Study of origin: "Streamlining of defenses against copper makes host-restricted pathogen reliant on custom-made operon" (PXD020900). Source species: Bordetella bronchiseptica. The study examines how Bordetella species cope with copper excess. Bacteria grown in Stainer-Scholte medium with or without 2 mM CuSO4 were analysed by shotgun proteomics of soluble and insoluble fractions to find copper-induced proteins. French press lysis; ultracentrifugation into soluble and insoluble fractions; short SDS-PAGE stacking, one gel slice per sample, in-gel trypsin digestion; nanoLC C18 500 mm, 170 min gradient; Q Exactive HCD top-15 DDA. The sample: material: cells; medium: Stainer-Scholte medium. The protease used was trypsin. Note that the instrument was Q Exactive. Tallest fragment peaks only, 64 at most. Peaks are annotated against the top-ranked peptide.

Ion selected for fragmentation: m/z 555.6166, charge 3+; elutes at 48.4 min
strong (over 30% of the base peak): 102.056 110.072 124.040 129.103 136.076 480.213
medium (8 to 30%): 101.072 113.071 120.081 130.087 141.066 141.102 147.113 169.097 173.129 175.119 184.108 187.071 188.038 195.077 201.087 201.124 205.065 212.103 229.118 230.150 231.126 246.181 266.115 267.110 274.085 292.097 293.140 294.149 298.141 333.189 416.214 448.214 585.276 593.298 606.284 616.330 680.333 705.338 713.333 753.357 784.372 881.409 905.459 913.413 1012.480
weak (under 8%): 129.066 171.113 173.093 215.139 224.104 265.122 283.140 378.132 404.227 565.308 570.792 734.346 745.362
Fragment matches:
ion	m/z
y(1)	175.119
y(3)	333.189
y(4)	448.214
y(5)	585.276
y(5)++	293.140
y(6)	713.333
y(7)	784.372
y(8)	913.413
y(9)	1012.480
y(10)++	570.792
b(2)	212.103
b(3)	283.140
b(2)-NH3	195.077
b(3)-NH3	266.115
a(2)	184.108
internal PAE	298.141
Q immonium	101.072
E immonium	102.056
H immonium	110.072
Sequence: NPAEIKVEAQHDASR
Assignment confidence: 0.99
PTMs: none
Monoisotopic mass: 1663.8278 Da
Intensity explained: 33%
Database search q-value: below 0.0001
Species: Bordetella bronchiseptica
Apparently also in the isolation window: LGKHEYEESIGEM[+15.9949]K, 3+, precursor 555.93. Ions: y(1) 147.113, b(2) 171.113, y(2) 294.149, y(4) 480.213, b(5) 565.308, y(5) 593.298, y(6) 680.333